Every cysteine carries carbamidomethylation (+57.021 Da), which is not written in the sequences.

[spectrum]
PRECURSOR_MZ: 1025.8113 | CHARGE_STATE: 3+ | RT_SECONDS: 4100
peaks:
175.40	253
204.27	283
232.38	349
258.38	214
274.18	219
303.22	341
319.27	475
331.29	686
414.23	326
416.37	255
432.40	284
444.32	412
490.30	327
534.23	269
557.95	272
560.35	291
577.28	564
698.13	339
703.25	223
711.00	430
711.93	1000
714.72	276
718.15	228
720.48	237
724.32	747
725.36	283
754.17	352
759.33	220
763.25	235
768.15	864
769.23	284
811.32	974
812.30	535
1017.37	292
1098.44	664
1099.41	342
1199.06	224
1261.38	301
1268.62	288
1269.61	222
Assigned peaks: 232.38 is y2 +GR, 319.27 is y3 +S, 490.30 is y4 +K[Carbamyl], 577.28 is y5 +S, 724.32 is y6 +F, 811.32 is y7 +S, 1098.44 is y10 +TSV, 1268.62 is y12 +GI, 714.72 is y13 2+ +C, 444.32 is b4, 768.15 is b13 2+, 560.35 is y5-NH3, 725.36 is y6 M+1, 812.30 is y7 M+1, 1099.41 is y10 M+1, 1269.61 is y12 M+1
ID: ADQELM[Oxidation]TYSHDNIICGITSVSFSK[Carbamyl]SGR (prob. 90%)
Calculated mass: 3074.4073 Da
Error: +1.5 ppm
Cleavages seen: 11 of 26
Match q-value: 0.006
Protein's organism: Mus musculus
Neutral mass: 3074.412 Da
Order not fixed by the main ion series: A1-E4, L5-I13, G16-I17, T18-V20, G26-R27

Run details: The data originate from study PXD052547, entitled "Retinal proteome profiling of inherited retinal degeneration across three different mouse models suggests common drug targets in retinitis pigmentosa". The sample is from Mus musculus. Sample details: material: retina; genotype: RhoP23H/WT heterozygous; health: retinitis pigmentosa model (autosomal dominant). Enzymatic digestion was performed using trypsin. These are HCD spectra acquired on Orbitrap Fusion Lumos. Fragment masses are of low resolution, good to about 0.5 m/z.